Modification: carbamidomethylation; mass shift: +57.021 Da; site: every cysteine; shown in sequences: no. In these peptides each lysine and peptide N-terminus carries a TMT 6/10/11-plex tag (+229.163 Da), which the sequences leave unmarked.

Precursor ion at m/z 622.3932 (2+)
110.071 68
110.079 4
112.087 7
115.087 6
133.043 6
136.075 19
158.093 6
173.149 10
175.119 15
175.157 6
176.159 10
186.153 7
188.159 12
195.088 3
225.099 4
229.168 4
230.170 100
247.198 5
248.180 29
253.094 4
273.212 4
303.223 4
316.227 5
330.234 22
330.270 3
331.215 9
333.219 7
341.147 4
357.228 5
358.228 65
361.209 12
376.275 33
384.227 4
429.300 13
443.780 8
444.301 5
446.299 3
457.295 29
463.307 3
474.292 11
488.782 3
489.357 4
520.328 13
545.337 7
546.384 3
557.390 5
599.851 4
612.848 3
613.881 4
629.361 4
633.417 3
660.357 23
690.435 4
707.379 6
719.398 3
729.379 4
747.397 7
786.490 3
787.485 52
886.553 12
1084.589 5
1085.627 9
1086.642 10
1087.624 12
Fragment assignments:
376.275  y1
489.357  y2
546.384  y3
633.417  y4
690.435  y5
787.485  y6
886.553  y7
443.780  y7^2
358.228  b1
457.295  b2
330.234  a1
429.300  a2
613.881  parent-NH3^2
230.170  whole tag
Candidate sequences: {"QVPGSGLK": 0.99}
Calculated mass: 1242.7702 Da | Error: +1.3 ppm | Intensity explained: 45% | Backbone bonds with an ion: 7 of 7 | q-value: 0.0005 | Protein: IGLL1 protein (IGLL1, A4IFI0) | Location: 58-65 | Observed mass: 1242.772 Da | Residues the ladder does not order: none

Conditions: Sample organism: Bos taurus. Recorded for this sample: strain: Holstein; material: blood plasma. Proteins were digested with trypsin. Run on Q Exactive Plus.